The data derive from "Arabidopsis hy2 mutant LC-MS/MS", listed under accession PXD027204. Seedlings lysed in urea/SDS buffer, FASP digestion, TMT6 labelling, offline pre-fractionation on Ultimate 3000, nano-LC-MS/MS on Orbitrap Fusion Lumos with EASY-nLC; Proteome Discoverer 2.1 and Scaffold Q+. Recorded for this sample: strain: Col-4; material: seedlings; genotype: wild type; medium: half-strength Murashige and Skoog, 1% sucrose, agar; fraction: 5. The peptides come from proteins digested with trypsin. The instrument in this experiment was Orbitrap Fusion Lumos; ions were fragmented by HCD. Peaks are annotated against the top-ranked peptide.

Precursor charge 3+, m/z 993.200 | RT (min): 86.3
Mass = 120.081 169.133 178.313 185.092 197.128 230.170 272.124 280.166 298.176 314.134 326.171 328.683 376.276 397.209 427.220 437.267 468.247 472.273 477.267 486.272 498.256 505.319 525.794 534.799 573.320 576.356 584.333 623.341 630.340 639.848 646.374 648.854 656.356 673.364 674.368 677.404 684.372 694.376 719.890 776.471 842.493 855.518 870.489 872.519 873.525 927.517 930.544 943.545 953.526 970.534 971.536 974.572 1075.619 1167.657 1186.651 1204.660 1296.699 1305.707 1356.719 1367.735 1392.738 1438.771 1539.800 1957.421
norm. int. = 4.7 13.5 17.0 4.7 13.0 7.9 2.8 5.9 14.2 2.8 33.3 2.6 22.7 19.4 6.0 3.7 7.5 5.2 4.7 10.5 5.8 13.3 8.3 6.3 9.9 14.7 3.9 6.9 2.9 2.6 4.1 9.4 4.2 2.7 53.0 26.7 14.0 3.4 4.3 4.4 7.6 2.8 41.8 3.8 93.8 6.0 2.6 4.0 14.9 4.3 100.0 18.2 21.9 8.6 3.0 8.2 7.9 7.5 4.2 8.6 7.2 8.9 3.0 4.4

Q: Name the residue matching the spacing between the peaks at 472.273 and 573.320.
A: The spacing comes out at 101.047. That corresponds to threonine (T), residue mass 101.048.

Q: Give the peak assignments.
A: y1 at 376.276, y2 at 505.319, y3 at 576.356, y4 at 677.404, y5 at 776.471, y6 at 873.525, y6^2 at 437.267, y7 at 974.572, y8 at 1075.619, y9 at 1204.660, y10 at 1305.707, y11 at 1392.738, y12 at 1539.800, b2 at 472.273, b3 at 573.320, b4 at 674.368, b6 at 870.489, b7 at 971.536, b9 at 1167.657, b10 at 1296.699, b11 at 1367.735, b12 at 1438.771, y3-17^2 at 280.166, y6-18 at 855.518, y9-18 at 1186.651, b4-18 at 656.356, b7-18 at 953.526, a4 at 646.374, a6 at 842.493, a7 at 943.545, int(PV-28) at 169.133, int(PV) at 197.128, int(EAA) at 272.124, int(TPV) at 298.176, int(PVE) at 326.171, int(PVEA) at 397.209, int(TPVE) at 427.220, int(PVEAA) at 468.247, int(PVTAE) at 498.256, int(PVTPVE) at 623.341, imm F at 120.081, tag ion at 230.170

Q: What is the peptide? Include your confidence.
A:
  (tmt)-NQTTPVTPVEAAFSTETTPVTAEK(tmt) | very high

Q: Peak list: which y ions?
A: y1, y2, y3, y4, y5, y6, y7, y8, y9, y10, y11 and y12.

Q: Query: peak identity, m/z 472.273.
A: m/z: 472.273 | Ion: b2 | Description: the first 2 residues (NQ), charge 1+

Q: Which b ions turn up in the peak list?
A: b2, b3, b4, b6, b7, b9, b10, b11 and b12.